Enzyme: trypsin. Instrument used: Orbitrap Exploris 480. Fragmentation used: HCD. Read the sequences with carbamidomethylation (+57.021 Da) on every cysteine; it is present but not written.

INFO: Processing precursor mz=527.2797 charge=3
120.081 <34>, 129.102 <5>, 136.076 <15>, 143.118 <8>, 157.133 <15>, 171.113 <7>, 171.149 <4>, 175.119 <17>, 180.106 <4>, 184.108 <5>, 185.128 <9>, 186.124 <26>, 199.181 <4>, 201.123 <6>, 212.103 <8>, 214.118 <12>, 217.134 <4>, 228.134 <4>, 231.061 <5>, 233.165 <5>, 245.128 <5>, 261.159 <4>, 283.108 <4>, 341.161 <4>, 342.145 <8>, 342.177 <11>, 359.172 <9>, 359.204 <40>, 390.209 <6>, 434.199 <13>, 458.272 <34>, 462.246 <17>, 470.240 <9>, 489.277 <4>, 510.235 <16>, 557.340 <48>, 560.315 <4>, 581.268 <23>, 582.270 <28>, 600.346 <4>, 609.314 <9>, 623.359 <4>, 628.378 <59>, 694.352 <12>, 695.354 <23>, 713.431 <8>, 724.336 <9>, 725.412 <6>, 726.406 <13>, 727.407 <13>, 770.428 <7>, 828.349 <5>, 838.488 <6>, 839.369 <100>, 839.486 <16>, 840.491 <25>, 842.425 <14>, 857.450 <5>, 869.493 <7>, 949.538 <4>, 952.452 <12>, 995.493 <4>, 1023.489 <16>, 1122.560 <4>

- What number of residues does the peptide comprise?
  The peptide is 14 residues long.

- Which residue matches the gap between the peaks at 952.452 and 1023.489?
  The match is alanine (A): gap 71.037, residue mass 71.037.

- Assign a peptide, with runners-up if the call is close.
  RAYAFDDIAVVPSR - 0.99

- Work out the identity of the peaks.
  120.081 (imm(F)), 136.076 (imm(Y)), 143.118 (int. AV-CO), 157.133 (int. IA-CO), 171.113 (int. AV), 175.119 (y1), 180.106 (y3++), 185.128 (int. IA), 231.061 (int. DD), 342.177 (y3-NH3), 359.204 (y3), 458.272 (y4), 462.246 (b4), 557.340 (y5), 609.314 (b5), 628.378 (y6), 694.352 (b13-H2O++), 724.336 (b6), 839.369 (b7), 952.452 (b8), 995.493 (a9), 1023.489 (b9), 1122.560 (b10)